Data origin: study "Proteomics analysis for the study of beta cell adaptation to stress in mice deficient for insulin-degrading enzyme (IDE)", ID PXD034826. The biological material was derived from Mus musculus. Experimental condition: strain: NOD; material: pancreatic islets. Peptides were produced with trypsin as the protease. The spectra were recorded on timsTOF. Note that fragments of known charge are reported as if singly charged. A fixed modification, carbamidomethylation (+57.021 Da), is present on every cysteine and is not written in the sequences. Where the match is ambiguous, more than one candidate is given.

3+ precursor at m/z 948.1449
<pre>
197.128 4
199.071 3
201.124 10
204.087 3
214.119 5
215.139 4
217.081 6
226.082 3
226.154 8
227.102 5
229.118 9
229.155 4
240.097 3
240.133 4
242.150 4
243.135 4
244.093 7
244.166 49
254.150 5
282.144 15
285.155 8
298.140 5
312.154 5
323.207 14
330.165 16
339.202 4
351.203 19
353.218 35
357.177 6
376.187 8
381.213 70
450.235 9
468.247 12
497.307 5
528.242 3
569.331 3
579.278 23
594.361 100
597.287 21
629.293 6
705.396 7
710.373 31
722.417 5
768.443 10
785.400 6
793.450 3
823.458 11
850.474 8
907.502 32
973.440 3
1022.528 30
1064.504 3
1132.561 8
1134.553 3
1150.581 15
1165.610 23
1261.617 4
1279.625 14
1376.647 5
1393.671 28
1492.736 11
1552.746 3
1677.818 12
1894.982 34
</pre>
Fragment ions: 594.361 -> y6, 381.213 -> b4, 244.166 -> y2, 353.218 -> a4, 907.502 -> y10, 710.373 -> b7, 1022.528 -> y11, 1393.671 -> y14, 1165.610 -> b11, 579.278 -> b6-H2O, 597.287 -> b6, 351.203 -> int(PGPV), 330.165 -> int(SEL), 1150.581 -> y12, 282.144 -> b3, 1279.625 -> y13, 468.247 -> b5, 1677.818 -> y17, 1492.736 -> y15, 823.458 -> b8, 450.235 -> b5-H2O, 1132.561 -> y12-H2O, 285.155 -> int(VGQ), 226.154 -> y2-H2O, 850.474 -> y9, 705.396 -> y7-NH3, 244.093 -> int(EN), 217.081 -> int(SE), 357.177 -> int(LEN), 254.150 -> a3, 722.417 -> y7, 497.307 -> y5, 1376.647 -> y14-NH3, 312.154 -> int(SEL-H2O), 214.119 -> int(NV), 243.135 -> int(EL), 197.128 -> int(PV), 1261.617 -> y13-H2O, 215.139 -> int(EL-CO), 793.450 -> y8, 199.071 -> int(SE-H2O), 226.082 -> int(EN-H2O)
Interpretation: [Gln->pyro-Glu]-QVAVSELLENVGQVNEQDGGAQPGPVPK
Match confidence: 0.99
Modifications: cyclisation to pyroglutamate on the N-terminus | Matched intensity: 83% | Neutral mass: 2841.413 Da